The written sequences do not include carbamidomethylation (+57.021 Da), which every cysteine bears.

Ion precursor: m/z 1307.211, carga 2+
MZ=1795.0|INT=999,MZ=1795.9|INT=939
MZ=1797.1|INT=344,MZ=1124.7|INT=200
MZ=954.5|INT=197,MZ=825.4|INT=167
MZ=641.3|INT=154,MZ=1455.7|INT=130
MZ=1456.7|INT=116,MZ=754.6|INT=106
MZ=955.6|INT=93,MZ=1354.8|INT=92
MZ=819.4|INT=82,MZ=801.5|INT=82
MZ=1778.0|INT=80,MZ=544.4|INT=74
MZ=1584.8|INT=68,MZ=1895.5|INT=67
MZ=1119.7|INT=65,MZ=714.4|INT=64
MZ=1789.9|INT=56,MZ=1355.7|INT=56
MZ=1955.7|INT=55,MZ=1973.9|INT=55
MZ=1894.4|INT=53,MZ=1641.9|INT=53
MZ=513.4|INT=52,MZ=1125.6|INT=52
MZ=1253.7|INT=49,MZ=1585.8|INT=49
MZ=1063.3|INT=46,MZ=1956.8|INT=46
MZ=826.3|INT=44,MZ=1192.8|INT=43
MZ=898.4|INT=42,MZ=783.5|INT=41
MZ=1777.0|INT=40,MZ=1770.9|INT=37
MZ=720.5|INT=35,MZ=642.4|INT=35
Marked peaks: 513.4 y4 | 641.3 y5 | 754.6 y6 | 825.4 y7 | 954.5 y8 | 1124.7 y10 | 1253.7 y11 | 1354.8 y12 | 1455.7 y13 | 1584.8 y14 | 1795.0 y16 | 1063.3 y20²⁺ | 1119.7 y21²⁺ | 720.5 b7 | 819.4 b8 | 1777.0 y16-H2O | 1778.0 y16-NH3 | 801.5 b8-H2O | 1641.9 b16-H2O | 1770.9 b17-H2O | 642.4 y5 M+1 | 826.3 y7 M+1 | 955.6 y8 M+1 | 1125.6 y10 M+1 | 1355.7 y12 M+1 | 1456.7 y13 M+1 | 1585.8 y14 M+1 | 1795.9 y16 M+1
Best match: VLYIGSSVPLETTEGLEAIQQPLR (99%)
Modifications: none
Chemical formula: C117H193N29O38
Calculated monoisotopic mass: 2612.4061 Da
Share of listed intensity explained: 81%
Backbone bonds with an ion: 14 of 23
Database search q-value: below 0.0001
Precursor neutral mass: 2612.407 Da

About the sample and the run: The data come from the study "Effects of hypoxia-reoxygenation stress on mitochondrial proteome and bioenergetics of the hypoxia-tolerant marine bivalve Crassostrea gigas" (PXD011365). Organism: Magallana gigas. Sample conditions: material: gill mitochondria; extract: phosphoprotein-enriched mitochondrial proteins. Protein cleavage by trypsin. Fragment tolerance: 0.5 m/z.